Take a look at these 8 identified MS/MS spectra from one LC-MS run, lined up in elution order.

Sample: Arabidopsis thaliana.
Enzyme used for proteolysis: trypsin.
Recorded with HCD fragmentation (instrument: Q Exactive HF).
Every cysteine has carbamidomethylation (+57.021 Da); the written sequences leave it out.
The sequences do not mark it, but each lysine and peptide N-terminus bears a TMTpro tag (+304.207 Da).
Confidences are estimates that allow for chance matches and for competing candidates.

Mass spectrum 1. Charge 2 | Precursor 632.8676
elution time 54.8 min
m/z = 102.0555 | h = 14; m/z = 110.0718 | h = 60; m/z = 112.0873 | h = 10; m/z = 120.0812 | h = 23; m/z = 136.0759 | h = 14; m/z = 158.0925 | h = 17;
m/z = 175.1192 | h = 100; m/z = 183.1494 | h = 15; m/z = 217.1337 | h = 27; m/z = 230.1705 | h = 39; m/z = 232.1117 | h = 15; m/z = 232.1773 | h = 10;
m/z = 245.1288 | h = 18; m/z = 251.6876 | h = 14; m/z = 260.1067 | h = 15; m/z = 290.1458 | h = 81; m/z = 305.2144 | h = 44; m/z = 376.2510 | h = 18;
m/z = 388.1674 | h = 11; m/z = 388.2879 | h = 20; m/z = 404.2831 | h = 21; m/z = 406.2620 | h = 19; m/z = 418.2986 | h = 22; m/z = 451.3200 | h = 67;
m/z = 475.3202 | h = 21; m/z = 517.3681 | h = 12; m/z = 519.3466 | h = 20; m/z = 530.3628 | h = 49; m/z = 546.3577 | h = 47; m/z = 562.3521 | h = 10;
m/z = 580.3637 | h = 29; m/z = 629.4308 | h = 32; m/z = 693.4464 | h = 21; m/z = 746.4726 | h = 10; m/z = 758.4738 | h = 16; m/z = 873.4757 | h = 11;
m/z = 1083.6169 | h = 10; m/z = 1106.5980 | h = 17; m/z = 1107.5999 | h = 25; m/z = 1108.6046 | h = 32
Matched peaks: 175.1192: y1 +R; 290.1458: y2 +D; 406.2620: b1 +T; 519.3466: b2 +I; 746.4726: b4 +IN; 158.0925: y1-NH3; 112.0873: immonium R-NH3; 305.2144: intact tag
Best hit: TIINLDDR via the M+1 peak
P(correct): 0.99
Lower-ranked matches: -
Molecular formula: C48[13C]7H95N13[15N]2O18; Share of listed intensity explained: 28%; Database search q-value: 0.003; Residues the ladder does not order: I3-N4, L5-D6

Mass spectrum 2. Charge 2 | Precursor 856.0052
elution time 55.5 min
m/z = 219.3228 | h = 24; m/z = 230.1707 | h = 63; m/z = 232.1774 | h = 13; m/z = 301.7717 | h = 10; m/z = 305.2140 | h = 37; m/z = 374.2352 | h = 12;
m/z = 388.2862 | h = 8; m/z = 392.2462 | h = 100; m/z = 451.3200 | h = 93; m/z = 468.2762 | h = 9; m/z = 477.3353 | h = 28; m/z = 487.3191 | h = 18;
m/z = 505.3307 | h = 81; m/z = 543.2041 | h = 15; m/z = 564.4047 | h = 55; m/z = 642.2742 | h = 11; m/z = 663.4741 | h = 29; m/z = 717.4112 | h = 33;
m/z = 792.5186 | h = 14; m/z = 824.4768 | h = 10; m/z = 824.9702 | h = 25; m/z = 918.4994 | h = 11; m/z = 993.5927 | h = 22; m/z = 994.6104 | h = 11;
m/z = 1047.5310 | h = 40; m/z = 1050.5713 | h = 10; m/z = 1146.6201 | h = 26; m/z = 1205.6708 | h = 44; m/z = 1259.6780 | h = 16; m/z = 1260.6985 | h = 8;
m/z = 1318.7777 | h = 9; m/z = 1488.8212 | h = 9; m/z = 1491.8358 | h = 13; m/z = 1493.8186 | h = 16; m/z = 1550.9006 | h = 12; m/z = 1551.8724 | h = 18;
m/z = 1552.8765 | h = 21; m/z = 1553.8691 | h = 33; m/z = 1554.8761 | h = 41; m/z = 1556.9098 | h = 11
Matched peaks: 451.3200: y1 +K; 564.4047: y2 +L; 663.4741: y3 +V; 792.5186: y4 +E; 993.5927: y6 +SN; 1205.6708: y8 +PD; 392.2462: b1 +S; 505.3307: b2 +L; 717.4112: b4 +PD; 1047.5310: b7 +SNE; 1259.6780: b9 +VL; 487.3191: b2-H2O; 477.3353: a2; 543.2041: internal PDSNE; 642.2742: internal PDSNEV; 305.2140: intact tag
Best hit: SLPDSNEVLK via the M+1 peak
P(correct): 0.99
Lower-ranked matches: -
Molecular formula: C63[13C]14H130N14[15N]4O24; Share of listed intensity explained: 60%; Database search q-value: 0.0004; Residues the ladder does not order: P3-D4, S5-N6

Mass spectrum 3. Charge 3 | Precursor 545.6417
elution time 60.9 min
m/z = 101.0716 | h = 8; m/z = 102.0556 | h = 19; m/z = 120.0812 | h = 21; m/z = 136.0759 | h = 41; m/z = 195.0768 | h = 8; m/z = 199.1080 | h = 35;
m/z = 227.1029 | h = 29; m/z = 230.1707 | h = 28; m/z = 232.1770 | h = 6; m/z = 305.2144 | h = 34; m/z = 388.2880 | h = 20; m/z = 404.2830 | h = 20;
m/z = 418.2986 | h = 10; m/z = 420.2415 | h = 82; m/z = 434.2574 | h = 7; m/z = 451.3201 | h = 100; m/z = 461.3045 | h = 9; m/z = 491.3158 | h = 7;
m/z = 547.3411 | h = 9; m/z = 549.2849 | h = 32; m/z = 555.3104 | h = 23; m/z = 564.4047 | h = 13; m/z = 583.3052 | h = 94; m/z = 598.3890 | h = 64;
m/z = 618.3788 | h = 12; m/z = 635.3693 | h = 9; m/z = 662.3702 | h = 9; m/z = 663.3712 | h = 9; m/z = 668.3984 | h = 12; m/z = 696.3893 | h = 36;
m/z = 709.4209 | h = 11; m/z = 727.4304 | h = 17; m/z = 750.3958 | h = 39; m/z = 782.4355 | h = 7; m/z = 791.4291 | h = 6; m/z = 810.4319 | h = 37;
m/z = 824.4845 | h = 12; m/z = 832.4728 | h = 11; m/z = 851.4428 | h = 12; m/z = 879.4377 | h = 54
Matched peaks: 451.3201: y1 +K; 598.3890: y2 +F; 727.4304: y3 +E; 824.4845: y4 +P; 420.2415: b1 +D; 583.3052: b2 +Y; 696.3893: b3 +I; 810.4319: b4 +N; 709.4209: y3-H2O; 555.3104: a2; 668.3984: a3; 782.4355: a4; 199.1080: internal PE-CO; 227.1029: internal PE; 102.0556: immonium E; 120.0812: immonium F; 136.0759: immonium Y; 305.2144: intact tag
Best hit: DYINPEFK via the M+1 peak
P(correct): 0.99
Lower-ranked matches: -
Molecular formula: C64[13C]14H118N12[15N]4O21; Share of listed intensity explained: 67%; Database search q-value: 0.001; Organism: Arabidopsis thaliana; Residues the ladder does not order: none

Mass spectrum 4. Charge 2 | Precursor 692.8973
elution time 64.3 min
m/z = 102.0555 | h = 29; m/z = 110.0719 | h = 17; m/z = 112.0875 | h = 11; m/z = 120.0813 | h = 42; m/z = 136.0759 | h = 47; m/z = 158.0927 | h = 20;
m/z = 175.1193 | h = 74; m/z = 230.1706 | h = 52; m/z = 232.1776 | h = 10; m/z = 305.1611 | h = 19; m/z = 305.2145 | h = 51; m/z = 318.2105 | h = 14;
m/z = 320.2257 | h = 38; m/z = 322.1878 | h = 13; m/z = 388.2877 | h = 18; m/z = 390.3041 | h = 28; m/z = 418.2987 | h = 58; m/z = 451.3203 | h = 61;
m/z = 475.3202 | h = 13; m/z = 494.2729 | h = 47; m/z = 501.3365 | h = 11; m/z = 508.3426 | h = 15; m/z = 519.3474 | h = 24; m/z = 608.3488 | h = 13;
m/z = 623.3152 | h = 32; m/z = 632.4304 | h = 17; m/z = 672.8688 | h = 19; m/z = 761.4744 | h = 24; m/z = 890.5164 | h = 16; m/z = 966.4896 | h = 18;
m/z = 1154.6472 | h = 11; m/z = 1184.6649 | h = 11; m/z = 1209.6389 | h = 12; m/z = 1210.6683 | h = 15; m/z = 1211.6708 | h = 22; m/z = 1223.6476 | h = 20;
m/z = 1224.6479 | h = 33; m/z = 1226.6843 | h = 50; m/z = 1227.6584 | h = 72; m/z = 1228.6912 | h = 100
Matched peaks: 175.1193: y1 +R; 322.1878: y2 +F; 494.2729: y4 +AT; 623.3152: y5 +E; 966.4896: y8 +TIE; 418.2987: b1 +L; 519.3474: b2 +T; 632.4304: b3 +I; 761.4744: b4 +E; 890.5164: b5 +E; 158.0927: y1-NH3; 305.1611: y2-NH3; 501.3365: b2-H2O; 390.3041: a1; 102.0555: immonium E; 112.0875: immonium R-NH3; 120.0813: immonium F; 305.2145: intact tag
Best hit: LTIEEATFR via the M+1 peak
P(correct): 0.99
Lower-ranked matches: -
Molecular formula: C56[13C]7H103N13[15N]2O19; Share of listed intensity explained: 44%; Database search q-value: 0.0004; Residues the ladder does not order: A6-T7

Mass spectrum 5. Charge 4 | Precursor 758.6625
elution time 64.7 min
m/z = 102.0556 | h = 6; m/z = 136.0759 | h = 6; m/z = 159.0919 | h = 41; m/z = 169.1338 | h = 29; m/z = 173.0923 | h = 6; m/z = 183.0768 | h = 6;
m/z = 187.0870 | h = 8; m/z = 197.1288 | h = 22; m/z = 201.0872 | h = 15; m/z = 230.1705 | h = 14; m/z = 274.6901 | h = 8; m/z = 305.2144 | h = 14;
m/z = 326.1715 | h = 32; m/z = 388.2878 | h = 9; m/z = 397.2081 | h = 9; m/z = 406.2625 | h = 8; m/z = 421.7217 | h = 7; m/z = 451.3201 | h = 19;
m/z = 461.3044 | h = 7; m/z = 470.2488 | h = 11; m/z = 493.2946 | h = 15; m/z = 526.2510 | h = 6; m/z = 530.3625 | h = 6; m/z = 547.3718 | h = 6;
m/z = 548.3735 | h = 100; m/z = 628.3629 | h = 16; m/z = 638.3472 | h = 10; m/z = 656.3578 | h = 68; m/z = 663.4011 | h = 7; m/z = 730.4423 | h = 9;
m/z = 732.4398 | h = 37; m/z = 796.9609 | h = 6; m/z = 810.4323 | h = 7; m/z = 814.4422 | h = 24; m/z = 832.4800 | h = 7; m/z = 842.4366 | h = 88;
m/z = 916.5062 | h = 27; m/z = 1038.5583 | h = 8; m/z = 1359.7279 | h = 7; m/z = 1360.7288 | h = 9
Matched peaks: 451.3201: y1 +K; 548.3735: y2 +P; 274.6901: y2++; 663.4011: y3 +D; 732.4398: y8++; 796.9609: y9++ +E; 832.4800: y10++ +A; 406.2625: b1 +T; 493.2946: b2 +S; 656.3578: b3 +Y; 842.4366: b4 +W; 1038.5583: b6 +PV; 530.3625: y2-H2O; 916.5062: y6-H2O; 638.3472: b3-H2O; 628.3629: a3; 814.4422: a4; 169.1338: internal PV-CO; 173.0923: internal EA-CO; 183.0768: internal EA-H2O; 197.1288: internal PV; 201.0872: internal EA; 326.1715: internal PVE; 397.2081: internal PVEA; 526.2510: internal PVEAE; 730.4423: internal AEPK; 102.0556: immonium E; 136.0759: immonium Y; 159.0919: immonium W; 305.2144: intact tag
Best hit: TSYWPVEAEAEPKAEADPK via the M+1 peak
P(correct): 0.99
Lower-ranked matches: -
Molecular formula: C119[13C]21H215N25[15N]6O42; Share of listed intensity explained: 88%; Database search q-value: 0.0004; Residues the ladder does not order: P5-V6, E7-E9, P12-A16

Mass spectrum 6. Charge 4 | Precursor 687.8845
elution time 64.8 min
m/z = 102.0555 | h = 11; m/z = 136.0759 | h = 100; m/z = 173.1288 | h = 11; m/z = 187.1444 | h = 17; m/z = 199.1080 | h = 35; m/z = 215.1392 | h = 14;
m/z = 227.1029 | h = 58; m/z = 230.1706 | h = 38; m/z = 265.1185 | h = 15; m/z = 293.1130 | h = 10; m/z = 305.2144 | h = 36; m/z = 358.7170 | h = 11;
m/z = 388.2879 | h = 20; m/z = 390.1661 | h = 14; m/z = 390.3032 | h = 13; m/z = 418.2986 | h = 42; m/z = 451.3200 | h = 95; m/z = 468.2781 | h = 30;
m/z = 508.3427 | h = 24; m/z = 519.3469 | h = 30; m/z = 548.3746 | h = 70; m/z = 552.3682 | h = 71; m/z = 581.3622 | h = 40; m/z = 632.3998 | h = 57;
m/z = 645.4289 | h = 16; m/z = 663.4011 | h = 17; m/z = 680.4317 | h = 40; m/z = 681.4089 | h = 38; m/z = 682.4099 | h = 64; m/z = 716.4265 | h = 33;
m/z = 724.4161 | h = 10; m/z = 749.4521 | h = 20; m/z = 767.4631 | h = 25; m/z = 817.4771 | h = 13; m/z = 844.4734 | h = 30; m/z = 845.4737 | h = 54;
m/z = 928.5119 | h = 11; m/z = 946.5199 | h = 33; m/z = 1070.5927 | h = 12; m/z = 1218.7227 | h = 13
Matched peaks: 451.3200: y1 +K; 548.3746: y2 +P; 663.4011: y3 +D; 632.3998: y6++ +PAK; 468.2781: b1 +Y; 581.3622: b2 +I; 680.4317: b3 +V; 767.4631: b4 +S; 749.4521: b4-H2O; 716.4265: internal PAKD; 136.0759: immonium Y; 305.2144: intact tag
Best hit: YIVSIDDDCVPAKDPK via the M+1 peak
P(correct): 0.99
Lower-ranked matches: -
Molecular formula: C104[13C]21H202N22[15N]6O37S; Share of listed intensity explained: 44%; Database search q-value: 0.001; Residues the ladder does not order: I5-V10, P11-K13

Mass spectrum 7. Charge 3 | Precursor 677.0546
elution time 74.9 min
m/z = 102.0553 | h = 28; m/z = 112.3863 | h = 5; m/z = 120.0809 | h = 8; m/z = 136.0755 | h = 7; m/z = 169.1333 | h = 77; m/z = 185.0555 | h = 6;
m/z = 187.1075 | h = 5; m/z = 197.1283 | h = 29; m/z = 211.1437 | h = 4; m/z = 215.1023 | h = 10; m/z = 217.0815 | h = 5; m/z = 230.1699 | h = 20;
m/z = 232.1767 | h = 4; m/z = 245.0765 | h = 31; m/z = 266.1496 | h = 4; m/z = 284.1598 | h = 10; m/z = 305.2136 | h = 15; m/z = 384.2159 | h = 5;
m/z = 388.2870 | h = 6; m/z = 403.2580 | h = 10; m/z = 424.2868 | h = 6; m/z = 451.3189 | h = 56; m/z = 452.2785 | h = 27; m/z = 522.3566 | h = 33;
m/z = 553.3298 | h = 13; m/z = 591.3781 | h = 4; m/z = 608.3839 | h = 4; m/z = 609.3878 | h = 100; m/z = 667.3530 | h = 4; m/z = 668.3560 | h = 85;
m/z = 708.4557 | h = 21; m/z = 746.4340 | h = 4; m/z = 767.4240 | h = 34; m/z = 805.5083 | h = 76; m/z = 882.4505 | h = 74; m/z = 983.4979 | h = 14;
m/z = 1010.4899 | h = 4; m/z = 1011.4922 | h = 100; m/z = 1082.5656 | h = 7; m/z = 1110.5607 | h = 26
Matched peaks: 451.3189: y1 +K; 522.3566: y2 +A; 609.3878: y3 +S; 708.4557: y4 +V; 805.5083: y5 +P; 403.2580: y5++; 452.2785: b1 +F; 553.3298: b2 +T; 668.3560: b3 +D; 767.4240: b4 +V; 882.4505: b5 +D; 1011.4922: b6 +E; 1110.5607: b7 +V; 591.3781: y3-H2O; 424.2868: a1; 983.4979: a6; 1082.5656: a7; 169.1333: internal PV-CO; 187.1075: internal VS; 197.1283: internal PV; 211.1437: internal IP; 215.1023: internal DV; 217.0815: internal TD; 245.0765: internal DE; 266.1496: internal PVS-H2O; 284.1598: internal PVS; 102.0553: immonium E; 120.0809: immonium F; 305.2136: intact tag
Best hit: FTDVDEVIPVSAK via the M+1 peak
P(correct): 0.99
Lower-ranked matches: -
Molecular formula: C80[13C]14H152N16[15N]4O28; Share of listed intensity explained: 93%; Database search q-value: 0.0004; Residues the ladder does not order: none

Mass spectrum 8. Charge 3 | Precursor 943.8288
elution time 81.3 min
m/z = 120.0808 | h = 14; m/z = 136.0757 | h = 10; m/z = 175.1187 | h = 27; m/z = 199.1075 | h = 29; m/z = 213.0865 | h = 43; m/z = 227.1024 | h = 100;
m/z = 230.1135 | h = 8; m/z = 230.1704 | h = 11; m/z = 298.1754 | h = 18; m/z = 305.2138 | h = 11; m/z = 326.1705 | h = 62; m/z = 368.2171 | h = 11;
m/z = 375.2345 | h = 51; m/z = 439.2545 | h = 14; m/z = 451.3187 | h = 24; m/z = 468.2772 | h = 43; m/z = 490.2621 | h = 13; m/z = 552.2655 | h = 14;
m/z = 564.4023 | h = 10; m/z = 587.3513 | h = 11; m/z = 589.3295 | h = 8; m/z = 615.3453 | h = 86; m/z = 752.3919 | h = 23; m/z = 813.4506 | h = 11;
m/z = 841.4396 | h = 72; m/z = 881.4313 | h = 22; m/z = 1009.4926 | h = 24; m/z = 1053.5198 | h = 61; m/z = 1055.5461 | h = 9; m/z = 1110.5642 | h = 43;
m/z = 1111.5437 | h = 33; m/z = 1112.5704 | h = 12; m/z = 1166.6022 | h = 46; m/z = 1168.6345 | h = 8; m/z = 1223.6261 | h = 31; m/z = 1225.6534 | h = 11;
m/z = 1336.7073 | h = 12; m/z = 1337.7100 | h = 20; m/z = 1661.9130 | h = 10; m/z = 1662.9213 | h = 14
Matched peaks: 175.1187: y1 +R; 375.2345: y3 +SI; 490.2621: y4 +D; 589.3295: y5 +V; 752.3919: y6 +Y; 881.4313: y7 +E; 1009.4926: y8 +Q; 1223.6261: y10 +LT; 1336.7073: y11 +I; 468.2772: b1 +Y; 615.3453: b2 +F; 841.4396: b4 +PE; 1053.5198: b6 +PD; 1166.6022: b7 +L; 587.3513: a2; 813.4506: a4; 199.1075: internal PE-CO; 213.0865: internal PD; 227.1024: internal PE; 230.1135: internal TQ; 326.1705: internal PDL; 439.2545: internal LPEV; 552.2655: internal PEPDL; 120.0808: immonium F; 136.0757: immonium Y; 305.2138: intact tag; 1337.7100: y11 iso1
Best hit: YFPEPDLPEVILTQEYVDSIR via the M+2 peak
P(correct): 0.99
Lower-ranked matches: -
Molecular formula: C125[13C]7H200N26[15N]2O40; Share of listed intensity explained: 80%; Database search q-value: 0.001; Organism: Arabidopsis thaliana; Residues the ladder does not order: P3-E4, P5-D6, P8-V10, L12-T13, S19-I20